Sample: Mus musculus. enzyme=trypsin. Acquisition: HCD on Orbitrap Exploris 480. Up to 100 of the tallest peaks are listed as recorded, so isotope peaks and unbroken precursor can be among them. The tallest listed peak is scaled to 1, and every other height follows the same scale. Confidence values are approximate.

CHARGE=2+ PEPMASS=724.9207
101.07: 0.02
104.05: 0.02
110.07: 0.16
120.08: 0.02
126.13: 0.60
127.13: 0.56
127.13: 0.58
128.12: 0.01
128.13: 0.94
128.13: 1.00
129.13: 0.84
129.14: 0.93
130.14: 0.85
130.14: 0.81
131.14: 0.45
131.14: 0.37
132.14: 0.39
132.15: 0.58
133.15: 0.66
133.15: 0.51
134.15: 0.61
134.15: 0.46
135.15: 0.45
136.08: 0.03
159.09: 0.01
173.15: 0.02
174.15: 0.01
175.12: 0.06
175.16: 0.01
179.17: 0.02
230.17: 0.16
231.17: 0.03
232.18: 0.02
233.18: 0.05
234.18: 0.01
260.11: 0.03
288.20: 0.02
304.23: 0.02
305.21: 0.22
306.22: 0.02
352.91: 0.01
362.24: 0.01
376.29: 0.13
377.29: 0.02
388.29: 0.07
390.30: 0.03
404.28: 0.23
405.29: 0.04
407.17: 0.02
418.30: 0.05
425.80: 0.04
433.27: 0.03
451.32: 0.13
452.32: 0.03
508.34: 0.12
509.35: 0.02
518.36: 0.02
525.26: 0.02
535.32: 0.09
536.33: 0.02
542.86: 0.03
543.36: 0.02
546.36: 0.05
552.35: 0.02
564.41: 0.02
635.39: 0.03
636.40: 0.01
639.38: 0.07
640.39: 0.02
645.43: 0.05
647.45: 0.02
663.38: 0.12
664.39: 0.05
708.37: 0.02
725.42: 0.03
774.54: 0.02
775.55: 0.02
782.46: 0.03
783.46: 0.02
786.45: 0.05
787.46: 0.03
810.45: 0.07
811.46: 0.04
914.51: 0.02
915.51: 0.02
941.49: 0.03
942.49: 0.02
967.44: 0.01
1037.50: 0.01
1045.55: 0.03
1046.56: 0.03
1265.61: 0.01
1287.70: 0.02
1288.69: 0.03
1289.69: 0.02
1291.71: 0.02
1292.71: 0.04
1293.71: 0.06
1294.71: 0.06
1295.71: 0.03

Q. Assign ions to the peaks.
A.
451.32 → y1+ +K[TMTpro]
508.34 → y2+ +G
639.38 → y3+ +M
786.45 → y4+ +F
914.51 → y5+ +Q
1045.55 → y6+ +M
404.28 → b1+ +[TMTpro]-V
535.32 → b2+ +M
663.38 → b3+ +Q
810.45 → b4+ +F
941.49 → b5+ +M
376.29 → a1+
635.39 → a3+
782.46 → a4+
407.17 → int MQF
101.07 → imm. Q
104.05 → imm. M
120.08 → imm. F
305.21 → intact tag
126.13 → tag reporter
127.13 → tag reporter
127.13 → tag reporter
128.12 → tag reporter
128.13 → tag reporter
128.13 → tag reporter
129.13 → tag reporter
129.14 → tag reporter
130.14 → tag reporter
130.14 → tag reporter
131.14 → tag reporter
131.14 → tag reporter
132.14 → tag reporter
132.15 → tag reporter
133.15 → tag reporter
133.15 → tag reporter
134.15 → tag reporter
134.15 → tag reporter
135.15 → tag reporter
306.22 → intact tag M+1
377.29 → a1+ M+1
405.29 → b1+ M+1
452.32 → y1+ M+1
509.35 → y2+ M+1
536.33 → b2+ M+1
636.40 → a3+ M+1
640.39 → y3+ M+1
664.39 → b3+ M+1
783.46 → a4+ M+1
787.46 → y4+ M+1
811.46 → b4+ M+1
915.51 → y5+ M+1
942.49 → b5+ M+1
1046.56 → y6+ M+1

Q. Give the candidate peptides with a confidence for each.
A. [TMTpro]-VMQFMGK[TMTpro]
Chance of being right: 0.99

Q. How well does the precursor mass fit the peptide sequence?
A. Calc. m/z 724.9161, error +6.3 ppm.

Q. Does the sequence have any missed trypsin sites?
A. No missed cleavages.

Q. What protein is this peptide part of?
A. Sulfotransferase 1C2 (Sult1c2, Q9D939), residues 208 to 214.

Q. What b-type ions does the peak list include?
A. b1, b2, b3, b4 and b5.